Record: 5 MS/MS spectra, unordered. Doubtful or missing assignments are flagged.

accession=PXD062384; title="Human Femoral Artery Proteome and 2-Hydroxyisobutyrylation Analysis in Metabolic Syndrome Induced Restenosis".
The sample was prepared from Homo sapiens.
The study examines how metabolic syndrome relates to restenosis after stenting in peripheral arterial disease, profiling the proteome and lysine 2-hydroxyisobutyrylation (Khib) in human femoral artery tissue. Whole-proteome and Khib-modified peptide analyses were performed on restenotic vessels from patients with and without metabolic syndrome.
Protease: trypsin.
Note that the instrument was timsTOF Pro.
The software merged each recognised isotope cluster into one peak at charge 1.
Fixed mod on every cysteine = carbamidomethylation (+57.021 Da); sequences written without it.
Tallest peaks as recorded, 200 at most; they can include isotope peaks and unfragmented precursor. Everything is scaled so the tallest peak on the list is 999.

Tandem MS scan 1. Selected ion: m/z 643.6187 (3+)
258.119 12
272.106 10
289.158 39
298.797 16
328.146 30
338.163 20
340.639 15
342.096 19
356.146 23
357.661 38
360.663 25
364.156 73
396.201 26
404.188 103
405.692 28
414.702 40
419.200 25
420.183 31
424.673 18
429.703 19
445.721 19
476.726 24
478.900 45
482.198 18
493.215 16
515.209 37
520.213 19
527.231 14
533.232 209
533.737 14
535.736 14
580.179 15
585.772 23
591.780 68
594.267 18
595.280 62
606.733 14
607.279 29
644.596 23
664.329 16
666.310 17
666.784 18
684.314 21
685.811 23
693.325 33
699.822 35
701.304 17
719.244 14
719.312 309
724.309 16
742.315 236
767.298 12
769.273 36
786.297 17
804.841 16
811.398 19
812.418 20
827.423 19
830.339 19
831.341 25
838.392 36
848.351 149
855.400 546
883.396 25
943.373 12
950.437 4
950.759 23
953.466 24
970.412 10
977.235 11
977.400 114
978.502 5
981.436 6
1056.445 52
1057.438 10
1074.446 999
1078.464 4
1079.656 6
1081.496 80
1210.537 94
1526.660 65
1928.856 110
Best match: YPHESQLPEEWEN[Deamidated]NR (prob. 70%); or YPHESQLPEEWENN[Deamidated]R (prob. 30%)
Observed mass: 1927.834 Da
Ion assignments, taking the likeliest candidate: 289.158 [y2], 404.188 [y3], 533.232 [y4], 719.312 [y5], 848.351 [y6], 977.400 [y7], 1074.446 [y8], 594.267 [y9^2+], 883.396 [y14^2+], 527.231 [b4], 742.315 [b6], 855.400 [b7], 476.726 [b8^2+], 1081.496 [b9], 1210.537 [b10], 701.304 [y5-H2O], 830.339 [y6-H2O], 1056.445 [y8-H2O], 724.309 [b6-H2O], 419.200 [b7-H2O^2+], 356.146 [internal-PEE], 482.198 [internal-HESQ], 786.297 [internal-PEEWEN[Deamidated]]

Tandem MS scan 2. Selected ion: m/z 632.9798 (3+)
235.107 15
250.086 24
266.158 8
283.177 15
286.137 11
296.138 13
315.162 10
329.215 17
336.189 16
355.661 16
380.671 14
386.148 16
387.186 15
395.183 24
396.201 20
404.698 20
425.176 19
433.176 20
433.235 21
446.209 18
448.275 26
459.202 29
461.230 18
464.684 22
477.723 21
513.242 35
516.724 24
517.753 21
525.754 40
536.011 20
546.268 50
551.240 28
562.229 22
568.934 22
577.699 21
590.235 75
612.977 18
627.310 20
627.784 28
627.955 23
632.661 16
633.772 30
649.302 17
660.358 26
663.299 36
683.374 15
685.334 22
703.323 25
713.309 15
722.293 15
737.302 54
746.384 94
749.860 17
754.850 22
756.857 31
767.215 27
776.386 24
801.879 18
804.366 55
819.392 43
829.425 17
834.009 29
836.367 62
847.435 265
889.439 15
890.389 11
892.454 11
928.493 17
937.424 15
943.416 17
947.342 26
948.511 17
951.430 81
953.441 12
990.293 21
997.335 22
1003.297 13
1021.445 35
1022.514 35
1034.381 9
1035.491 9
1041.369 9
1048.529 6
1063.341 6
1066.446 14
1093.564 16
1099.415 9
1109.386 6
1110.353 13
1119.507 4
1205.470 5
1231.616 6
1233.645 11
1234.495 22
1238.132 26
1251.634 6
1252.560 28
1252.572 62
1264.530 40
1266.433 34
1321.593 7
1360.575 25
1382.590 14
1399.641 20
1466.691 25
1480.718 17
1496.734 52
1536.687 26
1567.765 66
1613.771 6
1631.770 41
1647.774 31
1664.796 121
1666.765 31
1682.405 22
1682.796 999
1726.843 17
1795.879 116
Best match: TLN[Deamidated]AHEHFVTSLDFHK (prob. 95%)
Chemical formula: C86H125N23O26 | Calculated mass: 1895.9166 Da | Mass error: +0.5 ppm | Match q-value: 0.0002 | Observed mass: 1895.918 Da
Ion assignments: 546.268 [y4], 746.384 [y6], 847.435 [y7], 1093.564 [y9], 1496.734 [y12], 1567.765 [y13], 1682.796 [y14], 1795.879 [y15], 804.366 [b7], 951.430 [b8], 525.754 [b9^2+], 1466.691 [b13], 1613.771 [b14], 829.425 [y7-H2O], 928.493 [y8-H2O], 1664.796 [y14-H2O], 889.439 [y15-H2O^2+], 627.310 [prec-NH3^3+], 551.240 [internal-HEHF]

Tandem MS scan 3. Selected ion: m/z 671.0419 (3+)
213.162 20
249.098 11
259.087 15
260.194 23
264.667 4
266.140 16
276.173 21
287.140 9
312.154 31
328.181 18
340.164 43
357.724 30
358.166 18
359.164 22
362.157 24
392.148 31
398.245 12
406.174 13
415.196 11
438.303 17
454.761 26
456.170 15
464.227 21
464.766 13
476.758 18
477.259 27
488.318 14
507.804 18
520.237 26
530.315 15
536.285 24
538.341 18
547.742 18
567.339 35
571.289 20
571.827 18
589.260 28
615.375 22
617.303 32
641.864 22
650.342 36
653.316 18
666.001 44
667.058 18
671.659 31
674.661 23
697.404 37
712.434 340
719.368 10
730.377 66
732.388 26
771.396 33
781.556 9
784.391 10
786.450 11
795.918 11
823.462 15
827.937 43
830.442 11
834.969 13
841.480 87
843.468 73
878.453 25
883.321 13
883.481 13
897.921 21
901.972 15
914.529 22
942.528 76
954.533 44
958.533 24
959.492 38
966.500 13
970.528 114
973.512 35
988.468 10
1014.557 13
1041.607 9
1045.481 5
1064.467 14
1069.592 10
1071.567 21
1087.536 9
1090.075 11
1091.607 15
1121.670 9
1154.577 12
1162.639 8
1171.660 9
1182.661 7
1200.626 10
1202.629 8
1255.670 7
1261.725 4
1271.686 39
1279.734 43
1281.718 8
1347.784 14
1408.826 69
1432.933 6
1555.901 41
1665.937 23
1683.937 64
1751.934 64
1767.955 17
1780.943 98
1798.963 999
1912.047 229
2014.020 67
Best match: IVDPLYGIAEVEIPNIQK (prob. 70%)
Observed mass: 2010.104 Da
Ion assignments: 712.434 [y6], 841.480 [y7], 1069.592 [y9], 1683.937 [y15], 1798.963 [y16], 213.162 [b2], 328.181 [b3], 942.528 [b9], 1071.567 [b10], 823.462 [y7-H2O], 1665.937 [y15-H2O], 1780.943 [y16-H2O], 914.529 [a9], 312.154 [internal-VDP]

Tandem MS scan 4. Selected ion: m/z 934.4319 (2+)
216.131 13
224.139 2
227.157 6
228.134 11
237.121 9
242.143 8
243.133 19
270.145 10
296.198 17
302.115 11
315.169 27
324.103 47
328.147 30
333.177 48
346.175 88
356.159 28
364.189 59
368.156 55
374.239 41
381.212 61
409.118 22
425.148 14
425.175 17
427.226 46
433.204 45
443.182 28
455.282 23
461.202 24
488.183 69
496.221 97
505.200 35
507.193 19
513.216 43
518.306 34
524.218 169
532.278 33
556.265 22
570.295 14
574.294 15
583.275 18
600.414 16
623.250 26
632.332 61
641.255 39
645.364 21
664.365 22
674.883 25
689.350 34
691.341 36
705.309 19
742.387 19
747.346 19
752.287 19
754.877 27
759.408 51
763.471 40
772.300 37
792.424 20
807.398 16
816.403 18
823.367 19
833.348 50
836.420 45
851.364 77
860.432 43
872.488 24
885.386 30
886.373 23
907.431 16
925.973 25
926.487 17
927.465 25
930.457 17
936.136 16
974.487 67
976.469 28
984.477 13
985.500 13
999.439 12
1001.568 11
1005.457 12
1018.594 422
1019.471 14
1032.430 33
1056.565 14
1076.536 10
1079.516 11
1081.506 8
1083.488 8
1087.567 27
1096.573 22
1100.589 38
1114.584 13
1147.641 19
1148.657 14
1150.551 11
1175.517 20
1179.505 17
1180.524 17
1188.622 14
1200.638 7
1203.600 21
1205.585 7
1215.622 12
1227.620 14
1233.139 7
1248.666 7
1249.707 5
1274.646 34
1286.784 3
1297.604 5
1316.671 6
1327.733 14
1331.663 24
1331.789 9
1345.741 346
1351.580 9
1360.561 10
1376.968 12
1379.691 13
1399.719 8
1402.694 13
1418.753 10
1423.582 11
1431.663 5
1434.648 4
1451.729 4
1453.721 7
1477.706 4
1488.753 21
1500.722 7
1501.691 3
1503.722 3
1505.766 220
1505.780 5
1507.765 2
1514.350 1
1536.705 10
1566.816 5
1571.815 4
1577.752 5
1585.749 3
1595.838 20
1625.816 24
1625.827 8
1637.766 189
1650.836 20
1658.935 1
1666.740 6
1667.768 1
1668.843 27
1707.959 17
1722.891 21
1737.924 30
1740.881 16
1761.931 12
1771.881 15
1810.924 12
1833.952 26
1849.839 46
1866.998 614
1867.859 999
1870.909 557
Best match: unassigned
Observed mass: 1866.849 Da

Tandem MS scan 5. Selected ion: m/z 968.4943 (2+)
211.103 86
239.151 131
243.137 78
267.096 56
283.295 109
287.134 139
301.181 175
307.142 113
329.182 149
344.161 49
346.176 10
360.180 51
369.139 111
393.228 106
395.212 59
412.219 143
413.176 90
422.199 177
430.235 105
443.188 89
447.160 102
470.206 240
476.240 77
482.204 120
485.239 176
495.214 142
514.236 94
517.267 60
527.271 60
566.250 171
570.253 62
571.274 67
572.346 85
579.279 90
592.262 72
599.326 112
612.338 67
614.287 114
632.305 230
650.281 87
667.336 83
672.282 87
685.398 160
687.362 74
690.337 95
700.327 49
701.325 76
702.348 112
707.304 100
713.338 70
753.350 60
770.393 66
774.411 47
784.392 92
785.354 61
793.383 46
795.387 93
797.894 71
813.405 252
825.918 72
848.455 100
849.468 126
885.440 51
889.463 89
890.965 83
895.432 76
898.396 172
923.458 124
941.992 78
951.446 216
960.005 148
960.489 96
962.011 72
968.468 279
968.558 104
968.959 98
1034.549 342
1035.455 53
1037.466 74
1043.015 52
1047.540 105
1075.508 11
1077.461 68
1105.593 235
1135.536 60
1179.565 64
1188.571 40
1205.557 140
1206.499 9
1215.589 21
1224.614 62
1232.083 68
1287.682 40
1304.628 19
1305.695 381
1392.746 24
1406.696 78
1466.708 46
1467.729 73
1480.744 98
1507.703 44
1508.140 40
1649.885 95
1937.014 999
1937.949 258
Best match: not identified
Observed mass: 1934.974 Da